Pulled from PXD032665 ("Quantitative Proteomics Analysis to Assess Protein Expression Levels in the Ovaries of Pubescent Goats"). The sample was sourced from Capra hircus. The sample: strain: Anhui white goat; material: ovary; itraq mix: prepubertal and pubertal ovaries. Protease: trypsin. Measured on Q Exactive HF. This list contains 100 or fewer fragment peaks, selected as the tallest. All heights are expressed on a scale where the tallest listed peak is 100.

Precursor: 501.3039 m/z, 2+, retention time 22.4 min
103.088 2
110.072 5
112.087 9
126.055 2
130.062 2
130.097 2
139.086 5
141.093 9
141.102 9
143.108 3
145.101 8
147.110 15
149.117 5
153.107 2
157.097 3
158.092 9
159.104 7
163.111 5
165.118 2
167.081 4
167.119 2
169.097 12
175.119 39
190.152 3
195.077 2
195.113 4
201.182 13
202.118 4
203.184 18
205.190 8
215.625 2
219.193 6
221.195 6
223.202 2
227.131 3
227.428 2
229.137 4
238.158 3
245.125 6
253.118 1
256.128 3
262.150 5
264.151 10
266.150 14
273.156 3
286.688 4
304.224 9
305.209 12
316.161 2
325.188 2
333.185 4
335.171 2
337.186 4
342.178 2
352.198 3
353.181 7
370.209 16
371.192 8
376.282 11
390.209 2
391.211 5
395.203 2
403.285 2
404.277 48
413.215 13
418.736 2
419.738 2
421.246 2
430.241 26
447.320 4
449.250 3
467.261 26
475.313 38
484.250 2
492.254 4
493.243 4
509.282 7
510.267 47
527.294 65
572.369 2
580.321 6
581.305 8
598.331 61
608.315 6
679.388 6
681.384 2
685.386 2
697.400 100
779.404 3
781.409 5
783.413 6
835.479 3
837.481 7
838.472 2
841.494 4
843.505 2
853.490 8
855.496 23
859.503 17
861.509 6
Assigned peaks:
| m/z | ion |
|---|---|
| 175.119 | y1 |
| 262.150 | y2 |
| 333.185 | y3 |
| 430.241 | y4 |
| 215.625 | y4(2+) |
| 527.294 | y5 |
| 264.151 | y5(2+) |
| 598.331 | y6 |
| 404.277 | b1 |
| 475.313 | b2 |
| 572.369 | b3 |
| 158.092 | y1-17 |
| 245.125 | y2-17 |
| 316.161 | y3-17 |
| 413.215 | y4-17 |
| 509.282 | y5-18 |
| 510.267 | y5-17 |
| 580.321 | y6-18 |
| 581.305 | y6-17 |
| 376.282 | a1 |
| 447.320 | a2 |
| 141.102 | int. AP-28 |
| 167.119 | int. PP-28 |
| 169.097 | int. AP |
| 195.113 | int. PP |
| 256.128 | int. PAS |
| 266.150 | int. APP |
| 337.186 | int. APPA |
| 353.181 | int. PPAS |
| 112.087 | imm. R-17 |
Matches:
1. [iTRAQ8plex]-VAPPASR [almost certain, 99%]
Formula: C37[13C]7H76N13[15N]O12
Theoretical neutral mass: 1000.5972 Da
Error: -4.0 ppm
Matched intensity: 50%
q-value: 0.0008
Precursor neutral mass: 1000.593 Da
Stretches of unproven order: none